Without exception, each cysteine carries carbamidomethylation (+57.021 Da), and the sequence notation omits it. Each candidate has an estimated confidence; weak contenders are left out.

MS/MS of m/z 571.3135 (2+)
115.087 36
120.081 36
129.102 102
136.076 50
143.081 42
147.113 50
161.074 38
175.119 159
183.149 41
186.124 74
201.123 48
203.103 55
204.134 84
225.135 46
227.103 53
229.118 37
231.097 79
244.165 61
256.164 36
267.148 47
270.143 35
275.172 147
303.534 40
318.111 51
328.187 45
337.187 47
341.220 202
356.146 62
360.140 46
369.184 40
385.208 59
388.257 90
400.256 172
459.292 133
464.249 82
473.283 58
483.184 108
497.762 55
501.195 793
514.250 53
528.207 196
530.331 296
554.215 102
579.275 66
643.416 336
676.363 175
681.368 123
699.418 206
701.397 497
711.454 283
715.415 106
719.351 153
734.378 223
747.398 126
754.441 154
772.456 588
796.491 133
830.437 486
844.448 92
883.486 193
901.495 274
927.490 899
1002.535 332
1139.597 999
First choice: TLPEEVANLR
Assignment confidence: 99%
Modifications: none | Formula: C49H84N14O17 | Precursor mass error: -1.3 ppm | Neutral mass: 1140.612 Da | Stretches of unproven order: T1-L2, E5-V6, A7-L9
Peak annotations:
y8 927.490
y6 701.397
y7 830.437
y1 175.119
y8^2 464.249
internal-PEE 356.146
y4 473.283

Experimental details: Sample source (organism): Chlamydomonas reinhardtii. Recorded for this sample: material: cells, membrane-enriched pellet; treatment: control (UV-B blocked); time: 16 h; medium: High Salt Medium. Enzyme used for proteolysis: trypsin. Tandem mass spectra were obtained on Q Exactive HF.